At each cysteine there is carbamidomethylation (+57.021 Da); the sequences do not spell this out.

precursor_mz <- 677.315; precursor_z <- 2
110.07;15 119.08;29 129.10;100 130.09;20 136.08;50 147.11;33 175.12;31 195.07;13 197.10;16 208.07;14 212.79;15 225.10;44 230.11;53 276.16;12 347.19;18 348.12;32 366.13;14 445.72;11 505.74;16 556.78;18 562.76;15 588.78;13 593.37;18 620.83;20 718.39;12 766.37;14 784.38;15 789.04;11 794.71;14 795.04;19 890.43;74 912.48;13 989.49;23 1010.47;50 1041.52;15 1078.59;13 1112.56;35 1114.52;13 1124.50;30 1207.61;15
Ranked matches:
1. TQNPENWEHAK [0.90]
Calculated monoisotopic mass: 1352.6109 Da
Explained intensity: 37%
Backbone bonds with an ion: 4 of 10
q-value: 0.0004
From protein: Dystrophin (Dmd, P11531)
Residues: 2132-2142
Interpreted peaks:
- 147.11: y1
- 784.38: y6
- 1010.47: y8
- 505.74: y8(2+)
- 1124.50: y9
- 562.76: y9(2+)
- 230.11: b2
- 129.10: y1-18
- 130.09: y1-17
- 766.37: y6-18
- 110.07: immonium H

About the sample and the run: Origin (species): Mus musculus. The digesting enzyme was trypsin. Run on Q Exactive HF, fragmented with HCD.